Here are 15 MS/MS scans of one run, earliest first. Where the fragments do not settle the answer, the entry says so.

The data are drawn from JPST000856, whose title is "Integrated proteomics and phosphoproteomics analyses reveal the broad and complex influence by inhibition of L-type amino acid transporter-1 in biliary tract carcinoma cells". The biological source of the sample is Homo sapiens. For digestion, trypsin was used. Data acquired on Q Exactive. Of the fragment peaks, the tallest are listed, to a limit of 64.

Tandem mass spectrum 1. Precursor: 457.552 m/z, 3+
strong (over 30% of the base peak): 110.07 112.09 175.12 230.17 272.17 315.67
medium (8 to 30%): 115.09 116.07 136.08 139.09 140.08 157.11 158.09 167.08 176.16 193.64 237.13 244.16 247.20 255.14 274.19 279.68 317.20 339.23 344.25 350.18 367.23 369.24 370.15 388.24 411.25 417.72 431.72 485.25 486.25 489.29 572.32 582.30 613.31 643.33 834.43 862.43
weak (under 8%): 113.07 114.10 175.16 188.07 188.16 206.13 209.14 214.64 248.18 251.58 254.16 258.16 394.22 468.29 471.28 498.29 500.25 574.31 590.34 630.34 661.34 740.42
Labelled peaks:
175.12: y1
274.19: y2
411.25: y3
206.13: y3^2+
574.31: y4
193.64: b1^2+
258.16: b2^2+
630.34: b3
315.67: b3^2+
157.11: y1-18
158.09: y1-17
394.22: y3-17
643.33: y5-98
498.29: b2-17
613.31: b3-17
350.18: b4-98^2+
862.43: b5-98
431.72: b5-98^2+
500.25: b6-98^2+
209.14: internal HV-28
237.13: internal HV
110.07: imm H
112.09: imm R-17
136.08: imm Y
230.17: tag ion
Best match: (tmt)-REDS(ph)YHVR
Confidence in the match: 99%
Lower-ranked matches: none in contention
Intensity explained: 54%
Protein match: Dual specificity protein kinase CLK2 (CLK2, P49760)
Organism: Homo sapiens

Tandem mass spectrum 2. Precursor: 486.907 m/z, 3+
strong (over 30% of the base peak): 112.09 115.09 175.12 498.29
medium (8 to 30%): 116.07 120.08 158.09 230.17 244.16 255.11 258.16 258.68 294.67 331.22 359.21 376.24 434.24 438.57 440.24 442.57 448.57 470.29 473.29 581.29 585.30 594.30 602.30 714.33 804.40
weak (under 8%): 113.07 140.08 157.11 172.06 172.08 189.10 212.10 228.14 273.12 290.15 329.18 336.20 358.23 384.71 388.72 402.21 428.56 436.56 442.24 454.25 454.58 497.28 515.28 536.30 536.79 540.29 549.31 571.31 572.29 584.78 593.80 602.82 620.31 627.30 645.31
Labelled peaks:
175.12: y1
290.15: y2
359.21: b1
258.16: b2^2+
157.11: y1-18
158.09: y1-17
273.12: y2-17
498.29: b2-17
384.71: b5-98^2+
536.30: b7-98^2+
331.22: a1
454.25: p-98^3+
112.09: imm R-17
120.08: imm F
230.17: tag ion
Best match: (tmt)-ERPSS(ph)FRDR
Confidence in the match: 60%
Lower-ranked matches: (tmt)-ERPS(ph)SFRDR [40%]
Protein match: Arginine/serine-rich protein PNISR (PNISR, Q8TF01)
Organism: Homo sapiens

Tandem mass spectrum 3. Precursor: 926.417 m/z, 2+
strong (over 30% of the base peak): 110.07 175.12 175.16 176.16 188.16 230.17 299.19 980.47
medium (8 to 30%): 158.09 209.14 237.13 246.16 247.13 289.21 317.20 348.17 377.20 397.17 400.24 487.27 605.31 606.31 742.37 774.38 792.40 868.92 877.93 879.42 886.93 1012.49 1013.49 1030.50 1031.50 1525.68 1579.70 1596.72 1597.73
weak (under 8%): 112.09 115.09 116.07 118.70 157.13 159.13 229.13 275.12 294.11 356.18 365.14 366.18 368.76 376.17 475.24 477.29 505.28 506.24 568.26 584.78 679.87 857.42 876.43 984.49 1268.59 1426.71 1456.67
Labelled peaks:
175.12: y1
246.16: y2
377.20: y3
506.24: y4
605.31: y5
742.37: y6
879.42: y7
980.47: y8
397.17: b1
158.09: y1-17
229.13: y2-17
400.24: b2-98
487.27: b3-98
774.38: b6-98
1012.49: b8-98
348.17: internal HVE-18
366.18: internal HVE
376.17: internal THH
475.24: internal THHV
110.07: imm H
112.09: imm R-17
230.17: tag ion
Best match: (tmt)-S(ph)TSATDTHHVEMAR
Confidence in the match: 45%
Lower-ranked matches: (tmt)-STSAT(ph)DTHHVEMAR [20%]; (tmt)-ST(ph)SATDTHHVEMAR [15%]; (tmt)-STS(ph)ATDTHHVEMAR [10%]
Protein match: Branched-chain alpha-ketoacid dehydrogenase kinase (BCKDK, O14874)
Organism: Homo sapiens

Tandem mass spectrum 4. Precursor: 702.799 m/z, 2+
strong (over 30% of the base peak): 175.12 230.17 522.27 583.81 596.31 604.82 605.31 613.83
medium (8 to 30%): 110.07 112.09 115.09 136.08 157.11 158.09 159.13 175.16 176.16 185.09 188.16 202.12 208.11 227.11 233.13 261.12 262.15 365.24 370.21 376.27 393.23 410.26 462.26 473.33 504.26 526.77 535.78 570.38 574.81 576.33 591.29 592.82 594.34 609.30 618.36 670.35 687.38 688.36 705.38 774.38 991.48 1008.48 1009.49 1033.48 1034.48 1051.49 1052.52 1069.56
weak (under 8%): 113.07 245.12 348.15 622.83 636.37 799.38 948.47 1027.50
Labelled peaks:
175.12: y1
262.15: y2
522.27: y4
393.23: b1
157.11: y1-18
158.09: y1-17
245.12: y2-17
504.26: y4-18
591.29: y5-98
462.26: b2-98
618.36: b3-98
365.24: a1
112.09: imm R-17
136.08: imm Y
230.17: tag ion
Best match: (tmt)-YS(ph)RS(ph)PYSR
Confidence in the match: 95%
Lower-ranked matches: none in contention
Intensity explained: 31%
Protein match: Serine/arginine-rich splicing factor 8 (SRSF8, Q9BRL6)
Organism: Homo sapiens

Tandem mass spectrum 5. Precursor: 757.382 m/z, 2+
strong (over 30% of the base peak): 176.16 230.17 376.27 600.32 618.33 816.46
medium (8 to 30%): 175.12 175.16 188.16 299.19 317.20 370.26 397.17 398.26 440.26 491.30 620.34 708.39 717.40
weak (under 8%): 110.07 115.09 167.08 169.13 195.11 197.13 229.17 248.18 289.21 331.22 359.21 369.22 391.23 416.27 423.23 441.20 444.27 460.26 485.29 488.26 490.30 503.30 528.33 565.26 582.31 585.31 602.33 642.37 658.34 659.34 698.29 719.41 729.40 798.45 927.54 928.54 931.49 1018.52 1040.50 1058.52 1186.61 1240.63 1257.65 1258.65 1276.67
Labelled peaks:
376.27: y1
491.30: y2
620.34: y3
719.41: y4
816.46: y5
931.49: y6
1018.52: y7
397.17: b1
698.29: b4
602.33: y3-18
798.45: y5-18
398.26: b2-98
485.29: b3-98
565.26: b3-18
600.32: b4-98
1040.50: b8-98
708.39: p-98^2+
441.20: internal DPVE
230.17: tag ion
Best match: (tmt)-S(ph)VSDPVEDK(tmt)
Confidence in the match: 95%
Lower-ranked matches: (tmt)-SVS(ph)DPVEDK(tmt) [5%]
Intensity explained: 52%
Protein match: Biorientation of chromosomes in cell division protein 1-like 1 (BOD1L1, Q8NFC6)
Organism: Homo sapiens

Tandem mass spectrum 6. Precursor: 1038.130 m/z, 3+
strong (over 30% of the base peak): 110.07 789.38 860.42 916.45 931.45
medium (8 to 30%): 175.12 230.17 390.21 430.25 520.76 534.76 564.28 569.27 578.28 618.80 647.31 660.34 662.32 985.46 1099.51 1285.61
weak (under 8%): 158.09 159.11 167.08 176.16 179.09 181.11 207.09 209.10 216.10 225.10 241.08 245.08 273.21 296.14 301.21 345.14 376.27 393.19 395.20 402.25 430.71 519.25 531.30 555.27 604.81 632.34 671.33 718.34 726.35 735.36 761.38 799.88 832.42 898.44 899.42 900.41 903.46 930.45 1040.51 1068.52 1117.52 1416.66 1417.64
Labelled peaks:
175.12: y1
390.21: y3
519.25: y4
647.31: y5
718.34: y6
916.45: y8
301.21: b1
430.25: b2
531.30: b3
660.34: b4
789.38: b5
860.42: b6
931.45: b7
1068.52: b8
534.76: b8^2+
578.28: b9^2+
671.33: b11^2+
735.36: b12^2+
799.88: b13^2+
158.09: y1-17
898.44: y8-18
899.42: y8-17
985.46: y9-98
1099.51: y10-98
1285.61: y12-98
1416.66: y13-98
569.27: b9-18^2+
618.80: b10-18^2+
662.32: b11-18^2+
726.35: b12-18^2+
273.21: a1
402.25: a2
632.34: a4
761.38: a5
832.42: a6
903.46: a7
1040.51: a8
181.11: internal AH-28
207.09: internal HS-18
209.10: internal AH
216.10: internal SQ
225.10: internal HS
296.14: internal AHS
345.14: internal SQE
110.07: imm H
230.17: tag ion
Best match: (tmt)-AETEEAAHSVSQEMSVNS(ph)PTAQESQR
Confidence in the match: 95%
Lower-ranked matches: none in contention
Intensity explained: 88%
Protein match: Zinc finger and BTB domain-containing protein 40 (ZBTB40, Q9NUA8)
Organism: Homo sapiens

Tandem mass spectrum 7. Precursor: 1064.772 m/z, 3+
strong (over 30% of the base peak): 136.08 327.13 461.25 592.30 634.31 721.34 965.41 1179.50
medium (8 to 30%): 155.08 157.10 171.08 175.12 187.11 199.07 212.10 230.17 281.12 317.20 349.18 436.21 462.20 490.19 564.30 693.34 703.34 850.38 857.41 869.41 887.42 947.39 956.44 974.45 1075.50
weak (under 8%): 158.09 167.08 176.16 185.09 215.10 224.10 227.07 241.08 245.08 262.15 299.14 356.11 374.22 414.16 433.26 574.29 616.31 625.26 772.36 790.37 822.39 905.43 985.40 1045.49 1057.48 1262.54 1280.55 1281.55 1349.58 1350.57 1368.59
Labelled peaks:
175.12: y1
262.15: y2
349.18: y3
436.21: y4
634.31: y6
985.40: y9
317.20: b1
374.22: b2
461.25: b3
592.30: b4
721.34: b5
850.38: b6
965.41: b7
1179.50: b9
1280.55: b10
158.09: y1-17
616.31: y6-18
790.37: y8-98
887.42: y9-98
974.45: y10-98
1075.50: y11-98
574.29: b4-18
947.39: b7-18
1262.54: b10-18
1349.58: b11-18
433.26: a3
564.30: a4
693.34: a5
822.39: a6
155.08: internal PG
157.10: internal SP-28
167.08: internal SP-18
185.09: internal SP
187.11: internal DV-28
212.10: internal PGG
215.10: internal DV
227.07: internal ED-18
245.08: internal ED
327.13: internal PGGD
490.19: internal PGGDY
136.08: imm Y
230.17: tag ion
1281.55: b10 isotope
Best match: (tmt)-SGSMEEDVDTSPGGDYYTSPSS(ph)PTSSSR
Confidence in the match: 98%
Lower-ranked matches: none in contention
Intensity explained: 81%
Protein match: Nuclear factor 1 C-type (NFIC, P08651)
Organism: Homo sapiens

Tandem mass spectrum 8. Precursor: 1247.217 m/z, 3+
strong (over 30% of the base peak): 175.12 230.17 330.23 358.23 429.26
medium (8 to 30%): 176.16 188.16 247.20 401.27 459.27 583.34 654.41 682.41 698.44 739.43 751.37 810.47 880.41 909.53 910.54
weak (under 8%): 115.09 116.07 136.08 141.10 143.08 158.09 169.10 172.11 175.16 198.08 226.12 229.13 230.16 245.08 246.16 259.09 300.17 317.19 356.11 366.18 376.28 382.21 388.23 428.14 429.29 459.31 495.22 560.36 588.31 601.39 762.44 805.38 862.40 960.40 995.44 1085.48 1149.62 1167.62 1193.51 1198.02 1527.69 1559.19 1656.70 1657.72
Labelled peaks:
175.12: y1
246.16: y2
317.19: y3
388.23: y4
459.27: y5
588.31: y6
751.37: y7
880.41: y8
995.44: y9
358.23: b1
429.26: b2
583.34: b4
682.41: b5
739.43: b6
810.47: b7
909.53: b8
158.09: y1-17
229.13: y2-17
300.17: y3-17
862.40: y8-18
1193.51: y11-98
1198.02: y22-98^2+
1149.62: b12-98
330.23: a1
401.27: a2
654.41: a5
115.09: internal AA-28
141.10: internal AP-28
143.08: internal AA
169.10: internal AP
226.12: internal APG
245.08: internal ED
259.09: internal EE
382.21: internal PGVGA
136.08: imm Y
230.17: tag ion
Best match: (tmt)-QAPGVGAVGGGS(ph)PEREEVGAGYNS(ph)EDEYEAAAAR
Confidence in the match: 60%
Lower-ranked matches: (tmt)-QAPGVGAVGGGSPEREEVGAGY(ph)NS(ph)EDEYEAAAAR [25%]
Protein match: OTU domain-containing protein 5 (OTUD5, Q96G74)
Organism: Homo sapiens

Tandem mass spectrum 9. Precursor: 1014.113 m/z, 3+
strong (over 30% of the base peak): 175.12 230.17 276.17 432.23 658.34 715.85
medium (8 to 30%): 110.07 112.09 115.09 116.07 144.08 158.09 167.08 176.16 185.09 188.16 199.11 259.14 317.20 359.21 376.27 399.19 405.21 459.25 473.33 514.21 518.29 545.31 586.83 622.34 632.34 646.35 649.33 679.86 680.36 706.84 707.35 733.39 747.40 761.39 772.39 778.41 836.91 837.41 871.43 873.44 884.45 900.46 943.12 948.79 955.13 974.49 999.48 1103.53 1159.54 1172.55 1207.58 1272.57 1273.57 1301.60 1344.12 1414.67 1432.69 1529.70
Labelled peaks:
175.12: y1
276.17: y2
405.21: y3
518.29: y4
646.35: y6
747.40: y7
317.20: b1
432.23: b2
545.31: b3
632.34: b4
761.39: b5
459.25: b6^2+
658.34: b10^2+
715.85: b11^2+
772.39: b12^2+
836.91: b13^2+
158.09: y1-17
259.14: y2-17
873.44: y9-98
974.49: y10-98
1103.53: y11-98
900.46: b6-17
649.33: b10-18^2+
706.84: b11-18^2+
871.43: b14-98^2+
733.39: a5
167.08: internal PS-18
185.09: internal PS
399.19: internal PSVD
514.21: internal PSVDD
112.09: imm R-17
230.17: tag ion
707.35: b11-18^2+ isotope
837.41: b13^2+ isotope
Best match: (tmt)-SDISERPSVDDIES(ph)ETGS(ph)TGALETR
Confidence in the match: 90%
Lower-ranked matches: none in contention
Intensity explained: 68%
Protein match: Phospholipid transfer protein C2CD2L (C2CD2L, O14523)
Organism: Homo sapiens

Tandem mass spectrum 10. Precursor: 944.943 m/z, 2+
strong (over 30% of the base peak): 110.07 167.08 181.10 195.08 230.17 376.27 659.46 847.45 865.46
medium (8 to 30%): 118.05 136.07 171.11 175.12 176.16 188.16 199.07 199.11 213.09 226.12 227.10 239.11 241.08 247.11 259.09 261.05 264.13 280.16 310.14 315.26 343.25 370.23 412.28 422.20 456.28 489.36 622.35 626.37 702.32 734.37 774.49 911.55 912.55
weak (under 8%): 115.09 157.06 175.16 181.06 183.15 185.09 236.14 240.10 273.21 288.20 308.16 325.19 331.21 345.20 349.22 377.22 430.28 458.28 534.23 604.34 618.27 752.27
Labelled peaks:
376.27: y1
489.36: y2
659.46: y4
370.23: b2-98
273.21: a1
230.17: tag ion
Best match: (tmt)-AS(ph)S(ph)FADMMGILK(tmt)
Confidence in the match: 90%
Lower-ranked matches: none in contention
Intensity explained: 27%
Protein match: Mitochondrial fission regulator 1-like (MTFR1L, Q9H019)
Organism: Homo sapiens

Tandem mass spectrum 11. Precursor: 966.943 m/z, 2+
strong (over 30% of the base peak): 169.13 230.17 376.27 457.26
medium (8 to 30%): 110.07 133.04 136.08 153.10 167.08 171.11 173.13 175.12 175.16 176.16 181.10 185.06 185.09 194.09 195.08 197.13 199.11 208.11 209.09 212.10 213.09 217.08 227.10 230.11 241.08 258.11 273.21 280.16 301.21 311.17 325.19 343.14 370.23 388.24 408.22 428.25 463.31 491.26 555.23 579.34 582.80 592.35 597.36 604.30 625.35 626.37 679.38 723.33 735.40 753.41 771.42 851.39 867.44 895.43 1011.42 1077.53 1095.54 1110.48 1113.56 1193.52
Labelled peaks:
301.21: b1
388.24: b2
555.23: b3
723.33: b5
851.39: b6
1011.42: b7
1110.48: b8
428.25: y4-98
370.23: b2-18
457.26: b3-98
625.35: b5-98
753.41: b6-98
1113.56: b9-98
1193.52: b9-18
273.21: a1
325.19: internal PVQ
133.04: imm C(cam)
230.17: tag ion
Best match: (tmt)-ASS(ph)PAQC(cam)VTPVQT(ph)VV
Confidence in the match: 50%
Lower-ranked matches: (tmt)-ASS(ph)PAQC(cam)VT(ph)PVQTVV [45%]
Protein match: Phosphatidylinositol-3,5-bisphosphate 3-phosphatase MTMR2 (MTMR2, Q13614)
Organism: Homo sapiens

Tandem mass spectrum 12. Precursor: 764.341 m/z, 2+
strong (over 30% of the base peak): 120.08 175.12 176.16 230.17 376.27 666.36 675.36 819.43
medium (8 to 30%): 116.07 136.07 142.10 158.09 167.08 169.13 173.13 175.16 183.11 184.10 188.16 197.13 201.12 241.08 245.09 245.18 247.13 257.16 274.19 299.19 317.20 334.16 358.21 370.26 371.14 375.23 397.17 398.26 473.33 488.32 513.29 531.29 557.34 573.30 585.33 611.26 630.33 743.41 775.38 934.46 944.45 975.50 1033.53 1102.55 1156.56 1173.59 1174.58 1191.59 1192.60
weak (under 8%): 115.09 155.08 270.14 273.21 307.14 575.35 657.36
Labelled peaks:
175.12: y1
274.19: y2
375.23: y3
488.32: y4
397.17: b1
611.26: b3
158.09: y1-17
257.16: y2-17
358.21: y3-17
557.34: y5-98
819.43: y7-98
934.46: y8-98
1033.53: y9-98
398.26: b2-98
513.29: b3-98
775.38: b5-98
120.08: imm F
230.17: tag ion
Best match: (tmt)-S(ph)VDFDS(ph)LTVR
Confidence in the match: 99%
Lower-ranked matches: none in contention
Intensity explained: 41%
Protein match: CD2-associated protein (CD2AP, Q9Y5K6)
Organism: Homo sapiens

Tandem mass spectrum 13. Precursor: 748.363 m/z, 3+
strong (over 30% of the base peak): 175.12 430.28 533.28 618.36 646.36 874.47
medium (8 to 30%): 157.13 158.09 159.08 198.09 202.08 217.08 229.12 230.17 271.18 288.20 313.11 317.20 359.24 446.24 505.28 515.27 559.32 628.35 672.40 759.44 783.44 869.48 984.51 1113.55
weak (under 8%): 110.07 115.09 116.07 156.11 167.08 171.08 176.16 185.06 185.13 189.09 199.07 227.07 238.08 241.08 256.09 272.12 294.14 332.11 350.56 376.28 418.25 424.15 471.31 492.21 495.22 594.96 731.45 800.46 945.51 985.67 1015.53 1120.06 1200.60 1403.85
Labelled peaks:
175.12: y1
288.20: y2
359.24: y3
430.28: y4
559.32: y5
672.40: y6
800.46: y7
317.20: b1
446.24: b2
533.28: b3
646.36: b4
759.44: b5
874.47: b6
945.51: b7
158.09: y1-17
271.18: y2-17
783.44: y7-17
869.48: y8-98
984.51: y9-98
1113.55: y10-98
515.27: b3-18
628.35: b4-18
418.25: a2
505.28: a3
618.36: a4
731.45: a5
157.13: internal AI-28
159.08: internal AS
185.13: internal AI
189.09: internal ES-28
199.07: internal ES-18
217.08: internal ES
229.12: internal ID
272.12: internal EAA
332.11: internal SED
230.17: tag ion
Best match: (tmt)-SESLIDASEDS(ph)QLEAAIR
Confidence in the match: 99%
Lower-ranked matches: none in contention
Intensity explained: 80%
Protein match: UBX domain-containing protein 7 (UBXN7, O94888)
Organism: Homo sapiens

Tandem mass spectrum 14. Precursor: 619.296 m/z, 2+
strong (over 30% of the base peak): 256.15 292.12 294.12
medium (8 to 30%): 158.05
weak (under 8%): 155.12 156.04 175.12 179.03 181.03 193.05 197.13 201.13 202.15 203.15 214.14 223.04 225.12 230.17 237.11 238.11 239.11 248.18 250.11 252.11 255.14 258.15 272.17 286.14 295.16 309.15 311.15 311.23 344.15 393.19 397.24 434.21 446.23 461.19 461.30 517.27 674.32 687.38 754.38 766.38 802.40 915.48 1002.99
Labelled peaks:
175.12: y1
272.17: y2
446.23: y4
517.27: y5
687.38: y7
802.40: y8
915.48: y9
255.14: y2-17
225.12: b2-98
Best match: (ac)-S(ph)LLDGLASSPR
Confidence in the match: 90%
Lower-ranked matches: none in contention
Intensity explained: 6%
Protein match: Transforming growth factor beta regulator 1 (TBRG1, Q3YBR2)
Organism: Homo sapiens

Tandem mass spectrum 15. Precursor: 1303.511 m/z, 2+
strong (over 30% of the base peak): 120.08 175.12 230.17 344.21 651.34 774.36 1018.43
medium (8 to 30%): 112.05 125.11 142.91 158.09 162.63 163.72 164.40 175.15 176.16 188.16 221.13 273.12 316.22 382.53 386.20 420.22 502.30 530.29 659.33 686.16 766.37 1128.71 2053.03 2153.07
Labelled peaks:
175.12: y1
651.34: y5
766.37: y6
344.21: b1
530.29: b2
659.33: b3
774.36: b4
1018.43: b6
158.09: y1-17
273.12: y2-17
386.20: y3-17
316.22: a1
502.30: a2
120.08: imm F
230.17: tag ion
Best match: (tmt)-NWEDEDFYDS(ph)DDDTFLDR
Confidence in the match: 50%
Lower-ranked matches: (tmt)-NWEDEDFY(ph)DSDDDTFLDR [40%]
Protein match: Kanadaptin (SLC4A1AP, Q9BWU0)
Organism: Homo sapiens